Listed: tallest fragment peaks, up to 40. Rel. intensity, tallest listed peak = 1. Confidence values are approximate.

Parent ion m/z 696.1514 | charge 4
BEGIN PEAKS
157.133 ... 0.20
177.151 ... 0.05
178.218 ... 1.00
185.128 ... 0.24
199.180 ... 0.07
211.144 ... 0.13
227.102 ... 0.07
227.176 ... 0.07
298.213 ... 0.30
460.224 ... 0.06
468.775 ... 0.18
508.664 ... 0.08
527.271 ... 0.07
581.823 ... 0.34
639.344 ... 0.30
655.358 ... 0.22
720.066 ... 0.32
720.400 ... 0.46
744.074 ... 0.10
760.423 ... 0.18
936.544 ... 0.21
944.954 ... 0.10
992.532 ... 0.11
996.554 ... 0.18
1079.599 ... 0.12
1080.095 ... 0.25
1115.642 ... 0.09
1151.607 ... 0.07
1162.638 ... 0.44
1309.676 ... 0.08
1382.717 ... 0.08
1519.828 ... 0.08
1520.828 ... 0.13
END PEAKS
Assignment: AIILAAAPGEK[GG]LPLFPEPLHVFAPR
ID confidence: 90%
Molecular formula: C133H209N33O32
Error: +0.8 ppm
Matched intensity: 64%
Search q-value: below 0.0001
From protein: DNA (cytosine-5)-methyltransferase 1 (DNMT1, P26358)
Location: 1313-1337
Precursor neutral mass: 2780.576 Da
Explained peaks:
y8: 936.544
y8++: 468.775
y10: 1162.638
y10++: 581.823
y11++: 655.358
y13++: 760.423
y18++: 1079.599
y18+++: 720.066
b2: 185.128
b3: 298.213
a2: 157.133
int. II-CO: 199.180
int. LP: 211.144
int. PE: 227.102
int. II: 227.176
int. PGEK[GG]L: 639.344
y18+++ isotope: 720.400
y18++ isotope: 1080.095

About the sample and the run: Source organism: Homo sapiens. Recorded for this sample: strain: HEK293T; material: cells; extract: K-ε-GG ubiquitin remnant peptide enrichment. Protein digestion was performed with trypsin. Fragmentation by HCD; spectra measured on Orbitrap Fusion Lumos.